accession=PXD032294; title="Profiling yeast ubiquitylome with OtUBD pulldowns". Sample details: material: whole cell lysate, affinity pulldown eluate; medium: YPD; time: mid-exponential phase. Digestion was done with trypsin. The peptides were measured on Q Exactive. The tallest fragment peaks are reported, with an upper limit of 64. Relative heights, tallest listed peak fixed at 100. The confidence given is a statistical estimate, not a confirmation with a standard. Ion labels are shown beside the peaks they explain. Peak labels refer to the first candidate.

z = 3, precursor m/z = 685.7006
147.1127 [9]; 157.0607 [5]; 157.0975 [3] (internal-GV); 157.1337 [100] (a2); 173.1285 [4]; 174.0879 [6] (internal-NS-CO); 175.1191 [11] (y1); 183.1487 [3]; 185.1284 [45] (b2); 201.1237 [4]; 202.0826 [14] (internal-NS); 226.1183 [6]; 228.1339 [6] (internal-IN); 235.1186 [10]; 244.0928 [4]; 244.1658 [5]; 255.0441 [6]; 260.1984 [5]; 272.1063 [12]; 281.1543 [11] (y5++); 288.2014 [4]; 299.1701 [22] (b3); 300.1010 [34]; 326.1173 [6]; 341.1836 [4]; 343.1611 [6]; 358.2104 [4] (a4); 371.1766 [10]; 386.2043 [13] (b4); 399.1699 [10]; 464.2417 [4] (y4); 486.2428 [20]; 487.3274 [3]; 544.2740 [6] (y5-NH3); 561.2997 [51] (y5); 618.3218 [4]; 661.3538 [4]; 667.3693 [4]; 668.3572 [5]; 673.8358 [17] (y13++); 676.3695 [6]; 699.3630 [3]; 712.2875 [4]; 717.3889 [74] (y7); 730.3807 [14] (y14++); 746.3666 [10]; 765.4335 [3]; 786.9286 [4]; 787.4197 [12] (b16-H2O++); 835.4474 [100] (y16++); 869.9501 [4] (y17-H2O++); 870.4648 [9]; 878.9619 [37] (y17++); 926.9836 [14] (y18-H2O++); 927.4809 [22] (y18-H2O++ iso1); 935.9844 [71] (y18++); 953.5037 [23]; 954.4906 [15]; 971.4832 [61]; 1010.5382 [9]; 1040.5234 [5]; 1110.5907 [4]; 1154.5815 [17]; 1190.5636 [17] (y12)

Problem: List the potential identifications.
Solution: AINSPIIRPSSSN[Deamidated]GVPTTSR (confidence 95%)

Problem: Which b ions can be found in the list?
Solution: b2, b3 and b4.